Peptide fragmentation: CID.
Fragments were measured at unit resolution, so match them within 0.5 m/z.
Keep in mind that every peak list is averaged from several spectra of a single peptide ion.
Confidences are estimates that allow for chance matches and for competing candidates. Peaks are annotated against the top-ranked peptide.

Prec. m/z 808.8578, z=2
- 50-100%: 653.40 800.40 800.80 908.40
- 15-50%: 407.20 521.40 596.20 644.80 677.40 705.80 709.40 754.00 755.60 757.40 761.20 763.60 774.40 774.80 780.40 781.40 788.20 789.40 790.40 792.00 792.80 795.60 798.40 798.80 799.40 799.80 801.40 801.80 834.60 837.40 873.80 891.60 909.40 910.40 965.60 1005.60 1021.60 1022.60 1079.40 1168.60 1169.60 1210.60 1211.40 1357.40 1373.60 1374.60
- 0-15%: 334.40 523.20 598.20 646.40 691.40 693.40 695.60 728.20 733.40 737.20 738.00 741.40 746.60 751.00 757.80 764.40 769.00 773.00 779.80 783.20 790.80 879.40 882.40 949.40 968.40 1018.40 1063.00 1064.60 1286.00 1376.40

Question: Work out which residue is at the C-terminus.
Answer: Residue: lysine (K).

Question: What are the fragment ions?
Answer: 407.20 is y3 +YPK | 521.40 is y4 +N | 780.40 is y6 +QM | 908.40 is y7 +Q | 1021.60 is y8 +I | 1168.60 is y9 +F | 596.20 is b5 | 709.40 is b6 +I | 837.40 is b7 +Q | 1210.60 is b10 +QMN | 1373.60 is b11 +Y | 781.40 is y6 isotope | 909.40 is y7 isotope | 1022.60 is y8 isotope | 1169.60 is y9 isotope | 1374.60 is b11 isotope

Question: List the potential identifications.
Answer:
1. M(+15.99)ADDFIQQMNYPK 0.99

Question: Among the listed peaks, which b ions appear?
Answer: b5, b6, b7, b10 and b11.

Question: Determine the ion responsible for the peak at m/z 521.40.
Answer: The ion observed at m/z 521.40 is y4. It represents the last 4 residues (NYPK), charge 1+.

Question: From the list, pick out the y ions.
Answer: y3, y4, y6, y7, y8 and y9.